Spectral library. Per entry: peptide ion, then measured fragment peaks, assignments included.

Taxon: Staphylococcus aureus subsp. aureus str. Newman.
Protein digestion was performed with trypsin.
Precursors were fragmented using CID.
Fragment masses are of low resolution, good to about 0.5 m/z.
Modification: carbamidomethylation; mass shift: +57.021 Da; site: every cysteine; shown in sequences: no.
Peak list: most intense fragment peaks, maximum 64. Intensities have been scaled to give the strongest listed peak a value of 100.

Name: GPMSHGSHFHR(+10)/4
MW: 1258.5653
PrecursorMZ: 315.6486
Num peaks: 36
127.1 5 a2
155.1 3 b2
185.1 2 y1
187.3 2
235.2 5
255.4 2
264.6 1
296.7 7
298.0 1
301.5 58
303.8 3
304.8 1
306.8 2
322.3 2
325.5 6
349.9 2
353.3 3
357.4 1
359.3 2
363.2 7
368.0 1
369.3 100 y9^3
370.0 1
372.6 1
375.8 5 y6^2
382.4 2
387.4 1
396.0 5
396.8 2
401.0 1
401.7 16 y10^3
416.4 3
444.2 3 y7^2
461.1 1
469.4 1
487.9 6 y8^2
Assignment confidence: 99%

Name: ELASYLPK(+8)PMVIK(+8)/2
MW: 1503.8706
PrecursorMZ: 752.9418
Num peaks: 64
268.1 3 y2
365.2 4
383.2 3 b4-18
475.3 5
500.2 4
519.4 3
528.2 7
529.3 3
546.3 8 b5-18
552.8 4
561.3 7
564.3 5 b5
588.4 4
595.5 12 y5
596.4 14 y10^2
605.2 3
614.4 3
631.8 27 y11^2
632.4 8
638.4 7
649.4 3 a6
658.4 6
659.3 8 b6-18
674.5 12
677.4 8 b6
678.7 3
688.5 6 y12^2
692.5 3
708.6 3
730.6 4
731.6 6 y6
734.7 14
735.5 8
736.5 3
741.1 3
743.8 56 parent-18^2
744.5 8
769.6 4
808.4 3
810.6 6
826.1 6
827.6 17
828.6 100 y7
829.5 9 y7 isotope
872.5 7
873.5 4
907.8 3
940.7 4
941.7 28 y8
942.7 4 y8 isotope
950.9 4
951.7 5
967.8 4
987.2 3
1008.2 3
1058.6 4
1103.7 3
1104.8 15 y9
1159.7 3
1191.7 11 y10
1237.7 7 b11
1262.9 7 y11
1288.8 4
1350.7 8 b12
Assignment confidence: 99%

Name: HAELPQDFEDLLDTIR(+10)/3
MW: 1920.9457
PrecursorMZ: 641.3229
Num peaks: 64
298.2 8 y2
341.2 6
399.2 15 y3
437.4 7
451.3 23 b4
452.3 6 b4 isotope
470.0 17 b8^2
496.4 17 y4-18
513.3 8
514.3 74 y4
515.3 10 y4 isotope
527.6 6
534.5 8 b9^2
571.2 7
582.8 6 b10-18^2
591.8 16 b10^2
595.1 9
596.3 8
607.4 26
609.5 14 y5-18
610.5 18 y5-17
613.1 7
614.5 6
623.5 20
626.1 10
627.4 63 y5
628.5 6 y5 isotope
629.5 17
631.3 6
632.6 14
648.6 29 b11^2
676.5 22 b6
691.2 6
696.1 14 b12-18^2
705.1 100 b12^2
723.6 10
725.7 6
732.5 8
740.6 7 y6
741.6 6
748.8 26
749.7 9
783.7 6
790.5 10
791.5 23 b7
794.5 14
796.1 8
805.3 31
813.2 18 b14^2
820.0 7
825.9 6
837.7 7
855.7 22 y7
860.7 18
862.2 14
865.5 7
869.7 23 b15^2
926.7 9
938.6 8 b8
966.7 6 y8-18
984.7 16 y8
1079.7 6
1182.5 24 b10
1183.6 10 b10 isotope
Assignment confidence: 99%